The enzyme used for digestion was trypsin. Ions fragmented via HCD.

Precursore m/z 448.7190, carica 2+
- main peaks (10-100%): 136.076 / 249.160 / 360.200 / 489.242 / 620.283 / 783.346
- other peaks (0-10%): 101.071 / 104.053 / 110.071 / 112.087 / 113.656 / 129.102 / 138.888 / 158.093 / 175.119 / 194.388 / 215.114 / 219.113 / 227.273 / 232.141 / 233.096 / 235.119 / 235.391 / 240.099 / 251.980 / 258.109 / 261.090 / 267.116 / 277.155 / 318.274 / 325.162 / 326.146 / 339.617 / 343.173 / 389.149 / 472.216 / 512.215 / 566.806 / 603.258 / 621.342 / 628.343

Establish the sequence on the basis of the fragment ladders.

Precursor m/z = 448.7190, charge = 2+, neutral mass = 895.423 Da.

y series from the C-terminal end, starting value H2O + H+ (19.018):
y1 175.119: +156.101 = R
y2 232.141: +57.022 = G
y3 360.200: +128.059 = Q
y4 489.242: +129.042 = E
y5 620.283: +131.041 = M
y6 783.346: +163.063 = Y
The last y ion falls 113.08 short of MH+, which corresponds to L/I

Calculated mass 895.422 Da; matched peptide IYMEQGR. The masses do not tell L from I, so that choice is not read from the ladders.

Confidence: very strong, 99%
Fragment ions:
ion	m/z
y5	620.283
imm. Y	136.076
y6	783.346
a2	249.160
y4	489.242
y3	360.200
b2	277.155
y1	175.119
y3-NH3	343.173
y1-NH3	158.093
y2-NH3	215.114
y2	232.141
internal-MEQ	389.149
y5-NH3	603.258
imm. M	104.053
internal-ME	261.090
imm. Q	101.071
internal-ME-CO	233.096
internal-EQ	258.109
internal-EQ-H2O	240.099
y4-NH3	472.216
imm. R-NH3	112.087